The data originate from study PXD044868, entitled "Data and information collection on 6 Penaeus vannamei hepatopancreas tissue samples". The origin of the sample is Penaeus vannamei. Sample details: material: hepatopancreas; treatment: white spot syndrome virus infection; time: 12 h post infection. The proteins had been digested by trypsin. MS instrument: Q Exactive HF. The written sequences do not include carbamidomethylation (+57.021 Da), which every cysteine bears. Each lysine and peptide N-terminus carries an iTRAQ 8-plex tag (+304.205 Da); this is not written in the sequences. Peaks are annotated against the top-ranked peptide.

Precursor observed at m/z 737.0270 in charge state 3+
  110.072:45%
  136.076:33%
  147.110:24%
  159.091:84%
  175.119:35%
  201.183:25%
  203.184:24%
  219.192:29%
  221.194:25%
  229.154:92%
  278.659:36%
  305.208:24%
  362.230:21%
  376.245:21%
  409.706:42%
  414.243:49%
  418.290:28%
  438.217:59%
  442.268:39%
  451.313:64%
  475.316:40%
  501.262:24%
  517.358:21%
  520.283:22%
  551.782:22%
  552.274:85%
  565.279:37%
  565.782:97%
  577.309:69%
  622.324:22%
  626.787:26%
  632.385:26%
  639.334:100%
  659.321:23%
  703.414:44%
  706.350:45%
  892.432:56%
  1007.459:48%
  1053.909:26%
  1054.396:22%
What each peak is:
y1	175.119
y4	414.243
y5	577.309
y6	706.350
y7	892.432
y8	1007.459
b1	442.268
b2²⁺	278.659
b4²⁺	409.706
b5²⁺	438.217
b7²⁺	552.274
b9²⁺	659.321
imm. H	110.072
imm. Y	136.076
imm. W	159.091
Peptide: HNFDGLDVDWEYPAAR
Assignment confidence: 0.99
Formula: C93[13C]7H141N26[15N]O30; Intensity explained: 45%; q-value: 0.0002; Measured neutral mass: 2208.059 Da